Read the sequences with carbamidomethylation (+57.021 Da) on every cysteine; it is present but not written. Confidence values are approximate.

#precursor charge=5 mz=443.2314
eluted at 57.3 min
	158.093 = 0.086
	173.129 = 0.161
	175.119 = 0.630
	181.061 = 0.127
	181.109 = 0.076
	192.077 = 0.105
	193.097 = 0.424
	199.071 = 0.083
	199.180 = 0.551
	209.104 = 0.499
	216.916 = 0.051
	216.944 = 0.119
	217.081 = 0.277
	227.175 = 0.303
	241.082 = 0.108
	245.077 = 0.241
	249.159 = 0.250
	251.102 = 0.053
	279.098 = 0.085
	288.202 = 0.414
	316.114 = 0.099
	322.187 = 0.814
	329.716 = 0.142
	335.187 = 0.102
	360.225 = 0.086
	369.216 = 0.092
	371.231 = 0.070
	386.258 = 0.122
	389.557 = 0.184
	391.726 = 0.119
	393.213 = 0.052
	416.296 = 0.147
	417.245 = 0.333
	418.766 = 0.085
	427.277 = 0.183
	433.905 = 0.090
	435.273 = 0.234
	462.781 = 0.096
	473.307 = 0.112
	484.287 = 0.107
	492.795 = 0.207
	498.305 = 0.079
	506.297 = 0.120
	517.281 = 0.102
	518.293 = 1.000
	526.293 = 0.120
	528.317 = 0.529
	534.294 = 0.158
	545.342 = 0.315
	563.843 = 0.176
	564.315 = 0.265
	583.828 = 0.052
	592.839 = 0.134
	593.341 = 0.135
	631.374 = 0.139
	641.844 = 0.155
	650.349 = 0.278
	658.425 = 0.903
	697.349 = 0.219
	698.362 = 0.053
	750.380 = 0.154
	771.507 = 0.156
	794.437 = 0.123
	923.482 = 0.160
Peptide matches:
1) AHLIEEGYDEAMGVRPLRR (99%)
PTMs: none | Molecular formula: C95H154N30O29S | Precursor error: -0.6 ppm | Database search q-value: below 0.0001 | Taxon: Streptococcus mutans | Measured neutral mass: 2211.121 Da
Peaks accounted for: 322.187 = b3 | 175.119 = y1 | 528.317 = y9^2 | 209.104 = b2 | 650.349 = y11^2 | 564.315 = b5 | 435.273 = b4 | 492.795 = y8^2 | 427.277 = y7^2 | 641.844 = y11-17^2 | 750.380 = b7 | 593.341 = y10^2 iso1 | 592.839 = y10^2 | 484.287 = y8-17^2 | 316.114 = int. EEG | 433.905 = y11^3 | 158.093 = y1-17 | 418.766 = y7-17^2 | 181.109 = a2 | 583.828 = y10-18^2

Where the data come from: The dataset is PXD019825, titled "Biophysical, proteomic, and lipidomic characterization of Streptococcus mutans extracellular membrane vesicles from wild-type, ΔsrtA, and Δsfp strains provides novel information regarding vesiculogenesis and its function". Species sampled: Streptococcus mutans serotype C. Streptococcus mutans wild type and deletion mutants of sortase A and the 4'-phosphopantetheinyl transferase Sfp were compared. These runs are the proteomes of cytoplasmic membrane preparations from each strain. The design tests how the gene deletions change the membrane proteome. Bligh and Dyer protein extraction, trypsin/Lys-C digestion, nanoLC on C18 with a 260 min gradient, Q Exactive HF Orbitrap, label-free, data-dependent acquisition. Conditions of this sample: material: cytoplasmic membrane; medium: Terleckyj defined medium; genotype: srtA deletion. The proteins had been digested by trypsin. Instrument: Q Exactive HF.